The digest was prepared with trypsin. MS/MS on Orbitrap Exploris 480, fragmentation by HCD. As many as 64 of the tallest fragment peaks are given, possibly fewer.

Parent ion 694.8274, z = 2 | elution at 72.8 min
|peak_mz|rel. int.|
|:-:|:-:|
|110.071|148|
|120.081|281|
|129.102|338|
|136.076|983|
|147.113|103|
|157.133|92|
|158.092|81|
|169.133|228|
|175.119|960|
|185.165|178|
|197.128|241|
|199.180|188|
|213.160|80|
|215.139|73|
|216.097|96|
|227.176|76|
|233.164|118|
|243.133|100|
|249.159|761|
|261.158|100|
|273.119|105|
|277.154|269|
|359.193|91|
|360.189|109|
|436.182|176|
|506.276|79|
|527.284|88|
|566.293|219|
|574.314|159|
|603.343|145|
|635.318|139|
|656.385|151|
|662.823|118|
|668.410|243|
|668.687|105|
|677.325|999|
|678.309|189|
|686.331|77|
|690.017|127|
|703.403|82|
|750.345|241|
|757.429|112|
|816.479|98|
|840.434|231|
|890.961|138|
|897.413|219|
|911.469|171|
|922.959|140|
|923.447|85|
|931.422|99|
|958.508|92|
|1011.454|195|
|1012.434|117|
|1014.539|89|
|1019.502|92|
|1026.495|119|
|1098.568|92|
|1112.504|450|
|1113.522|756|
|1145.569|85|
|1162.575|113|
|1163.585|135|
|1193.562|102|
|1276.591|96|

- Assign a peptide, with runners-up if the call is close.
  - LYTNFDESMIR [99%]

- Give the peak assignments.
  175.119: y1+, 506.276: y4+, 635.318: y5+, 750.345: y6+, 897.413: y7+, 1011.454: y8+, 1112.504: y9+, 277.154: b2+, 158.092: y1-NH3+, 360.189: b3-H2O+, 249.159: a2+, 120.081: imm F, 136.076: imm Y

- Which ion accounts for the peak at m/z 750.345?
  Identity of m/z 750.345: y6+ - the last 6 residues (DESMIR), charge 1+.

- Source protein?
  pyridoxal kinase (HMPREF2531_00091, A0A139LVK1, Bacteroides intestinalis), residues 120 to 130; number of other genes with the same peptide: 3.

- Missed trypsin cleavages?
  There are none.

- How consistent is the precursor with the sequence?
  That is an error of -2.8 ppm, since the calculated m/z is 694.8294.